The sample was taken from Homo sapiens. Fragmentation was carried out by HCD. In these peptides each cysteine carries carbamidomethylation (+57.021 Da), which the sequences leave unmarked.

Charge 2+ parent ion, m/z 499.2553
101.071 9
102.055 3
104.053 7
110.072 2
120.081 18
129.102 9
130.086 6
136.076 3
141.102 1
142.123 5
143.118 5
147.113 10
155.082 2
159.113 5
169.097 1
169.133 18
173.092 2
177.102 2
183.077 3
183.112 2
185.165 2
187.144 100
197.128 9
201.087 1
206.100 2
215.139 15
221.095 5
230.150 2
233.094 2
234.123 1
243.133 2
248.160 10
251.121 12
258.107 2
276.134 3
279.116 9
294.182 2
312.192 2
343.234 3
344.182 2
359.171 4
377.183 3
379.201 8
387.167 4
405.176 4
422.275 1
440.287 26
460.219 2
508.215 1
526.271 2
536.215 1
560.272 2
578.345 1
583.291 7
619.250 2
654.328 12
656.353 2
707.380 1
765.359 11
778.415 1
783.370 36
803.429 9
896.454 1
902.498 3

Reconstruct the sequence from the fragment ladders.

Since the precursor at m/z 499.2553 has charge 2+, its neutral mass is 996.496 Da.

Series: y; read from: C-terminus; start: water plus a proton (19.018):
y1 147.113: +128.095 = K
y2 248.160: +101.047 = T
y3 379.201: +131.041 = M
y4 526.271: +147.070 = F
y5 583.291: +57.020 = G
y6 654.328: +71.037 = A
y7 783.370: +129.042 = E
y8 896.454: +113.084 = L/I
MH+ - last y ion: 101.05 = T

Start at 1.007 (a proton) and follow the b series from the N-terminus:
b2 215.139: +214.132 = maybe L/I + T; order not shown
b3 344.182: +129.043 = E

Record: peptide TIEAGFMTK, matched; mass 996.495 Da, calculated. Note that the steps do not separate L from I.

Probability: 99%
Fragment annotation: immonium E (102.055), immonium M (104.053), immonium F (120.081), y(1)-H2O (129.102), y(1)-NH3 (130.086), y(1) (147.113), internal-EA-CO (173.092), internal-EA-H2O (183.077), a(2) (187.144), b(2)-H2O (197.128), internal-EA (201.087), b(2) (215.139), y(2)-H2O (230.150), internal-MT (233.094), internal-IE (243.133), y(2) (248.160), internal-FM-CO (251.121), internal-EAG (258.107), internal-AGF (276.134), internal-FM (279.116), b(3) (344.182), y(3) (379.201), internal-EAGF (405.176), y(4) (526.271), y(5) (583.291), y(6) (654.328), y(7)-H2O (765.359), y(7) (783.370), y(8) (896.454)